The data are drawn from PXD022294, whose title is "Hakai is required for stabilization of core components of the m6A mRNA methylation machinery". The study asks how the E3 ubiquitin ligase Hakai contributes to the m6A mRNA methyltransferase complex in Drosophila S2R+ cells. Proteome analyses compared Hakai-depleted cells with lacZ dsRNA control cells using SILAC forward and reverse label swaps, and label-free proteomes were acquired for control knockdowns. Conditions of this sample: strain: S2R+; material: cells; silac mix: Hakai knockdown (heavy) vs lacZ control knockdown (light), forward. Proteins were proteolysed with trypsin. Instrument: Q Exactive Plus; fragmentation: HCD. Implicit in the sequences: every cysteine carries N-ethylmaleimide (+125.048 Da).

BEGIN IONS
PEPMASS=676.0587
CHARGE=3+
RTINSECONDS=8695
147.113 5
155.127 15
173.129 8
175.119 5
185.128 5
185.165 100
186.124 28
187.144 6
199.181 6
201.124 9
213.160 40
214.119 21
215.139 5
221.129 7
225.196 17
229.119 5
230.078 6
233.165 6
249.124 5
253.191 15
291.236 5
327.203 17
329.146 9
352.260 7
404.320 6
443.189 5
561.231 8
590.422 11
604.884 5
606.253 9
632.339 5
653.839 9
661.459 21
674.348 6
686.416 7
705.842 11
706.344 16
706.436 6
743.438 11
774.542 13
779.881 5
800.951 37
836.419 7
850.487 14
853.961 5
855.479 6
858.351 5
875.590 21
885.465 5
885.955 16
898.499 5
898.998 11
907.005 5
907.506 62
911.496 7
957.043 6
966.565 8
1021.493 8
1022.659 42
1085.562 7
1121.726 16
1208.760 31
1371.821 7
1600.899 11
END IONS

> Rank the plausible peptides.
LVNVDNYSVFTIASVLK[Label:13C(6)15N(2)]K[Label:13C(6)15N(2)] - 99%

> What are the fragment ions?
155.127 y1; 185.128 IA internal; 185.165 a2; 186.124 VN-CO internal; 187.144 TI-CO internal; 213.160 b2; 214.119 VN internal; 215.139 TI internal; 221.129 FT-CO internal; 230.078 DN internal; 249.124 FT internal; 291.236 y2; 327.203 b3; 329.146 NVD internal; 404.320 y3; 443.189 NVDN internal; 590.422 y5; 604.884 y11++; 661.459 y6; 686.416 y12++; 743.438 y13++; 774.542 y7; 800.951 y14++; 850.487 y15++; 875.590 y8; 898.499 y16-H2O++; 898.998 y16-NH3++; 907.506 y16++; 957.043 y17++; 1022.659 y9; 1121.726 y10; 1208.760 y11; 1371.821 y12; 1600.899 y14

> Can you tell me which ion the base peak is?
Peak m/z 185.165 -> a2: the first 2 residues (LV), charge 1+, minus CO.

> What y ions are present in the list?
y1, y2, y3, y5, y6, y7, y8, y9, y10, y11, y12, y13, y14, y15, y16 and y17.